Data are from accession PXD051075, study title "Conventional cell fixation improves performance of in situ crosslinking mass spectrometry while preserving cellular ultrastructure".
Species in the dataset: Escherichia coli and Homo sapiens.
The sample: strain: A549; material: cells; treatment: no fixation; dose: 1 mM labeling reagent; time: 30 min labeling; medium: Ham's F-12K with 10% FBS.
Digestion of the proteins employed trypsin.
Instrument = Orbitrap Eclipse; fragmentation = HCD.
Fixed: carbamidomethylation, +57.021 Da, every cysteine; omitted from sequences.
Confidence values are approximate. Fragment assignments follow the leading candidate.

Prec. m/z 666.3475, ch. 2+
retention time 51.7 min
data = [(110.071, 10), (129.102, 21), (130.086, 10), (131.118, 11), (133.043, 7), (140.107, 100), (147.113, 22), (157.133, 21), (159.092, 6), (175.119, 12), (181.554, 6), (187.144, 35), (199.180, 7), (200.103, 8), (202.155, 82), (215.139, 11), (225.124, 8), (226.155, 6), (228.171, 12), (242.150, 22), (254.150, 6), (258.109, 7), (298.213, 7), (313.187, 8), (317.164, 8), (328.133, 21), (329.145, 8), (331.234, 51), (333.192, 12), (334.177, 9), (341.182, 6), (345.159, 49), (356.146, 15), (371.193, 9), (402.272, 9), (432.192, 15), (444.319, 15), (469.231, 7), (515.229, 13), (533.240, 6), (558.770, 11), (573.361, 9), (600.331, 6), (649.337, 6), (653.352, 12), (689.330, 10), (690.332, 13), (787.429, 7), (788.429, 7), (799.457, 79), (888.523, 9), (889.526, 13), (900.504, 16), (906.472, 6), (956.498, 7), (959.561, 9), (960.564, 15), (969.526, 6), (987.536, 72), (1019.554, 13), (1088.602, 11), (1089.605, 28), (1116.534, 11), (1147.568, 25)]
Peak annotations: [(129.10, "y1-H2O"), (130.09, "y1-NH3"), (133.04, "imm C(cam)"), (147.11, "y1"), (157.13, "a1"), (317.16, "a2"), (328.13, "b2-NH3"), (331.23, "y2"), (345.16, "b2"), (356.15, "internal PEE"), (432.19, "b3"), (444.32, "y3"), (469.23, "internal PEEI"), (515.23, "b4-H2O"), (533.24, "b4"), (573.36, "y4"), (653.35, "internal PEEIK[Propionyl]"), (799.46, "y6"), (900.50, "y7"), (969.53, "y8-H2O"), (987.54, "y8"), (1147.57, "y9")]
Peptide candidates:
1) K[Propionyl]CSTPEEIK[Propionyl]K - 0.90
Elemental formula: C57H98N14O20S
Calculated monoisotopic mass: 1330.6803 Da
Mass error: +0.1 ppm
Bond coverage: 8 of 9
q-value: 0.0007
Protein match: Destrin (DSTN, P60981)
Position in protein: 22-31
Taxon: Homo sapiens